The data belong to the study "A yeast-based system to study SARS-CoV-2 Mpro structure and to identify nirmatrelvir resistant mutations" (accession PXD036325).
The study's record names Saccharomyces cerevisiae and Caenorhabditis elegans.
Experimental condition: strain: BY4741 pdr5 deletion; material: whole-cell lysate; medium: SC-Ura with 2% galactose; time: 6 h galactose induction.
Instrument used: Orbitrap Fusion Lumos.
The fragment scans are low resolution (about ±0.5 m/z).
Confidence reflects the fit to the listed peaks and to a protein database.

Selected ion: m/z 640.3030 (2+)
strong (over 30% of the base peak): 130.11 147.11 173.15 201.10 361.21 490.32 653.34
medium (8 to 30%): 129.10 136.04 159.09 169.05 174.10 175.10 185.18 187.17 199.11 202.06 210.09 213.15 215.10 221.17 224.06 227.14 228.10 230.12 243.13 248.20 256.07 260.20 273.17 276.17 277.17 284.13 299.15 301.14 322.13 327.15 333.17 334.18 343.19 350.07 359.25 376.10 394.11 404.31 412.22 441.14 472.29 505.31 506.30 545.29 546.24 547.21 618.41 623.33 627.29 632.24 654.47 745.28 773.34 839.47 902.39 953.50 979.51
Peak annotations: 147.11 y1 +K, 260.20 y2 +I, 361.21 y3 +T, 490.32 y4 +E, 653.34 y5 +Y, 839.47 y6 +W, 953.50 y7 +N, 199.11 b2 +(-nh3)-QS, 256.07 b3 +G, 327.15 b4 +A, 441.14 b5 +N, 627.29 b6 +W, 129.10 y1-H2O, 130.11 y1-NH3, 243.13 y2-NH3, 343.19 y3-H2O, 472.29 y4-H2O, 299.15 a4, 136.04 imm Y, 159.09 imm W, 654.47 y5 M+1
What it could be:
1. (-nh3)-QSGANWYETIK	near certain, 99%
Backbone bonds with an ion: 9 of 10
Neutral mass: 1278.591 Da
Order not shown by the fragments: Q1-S2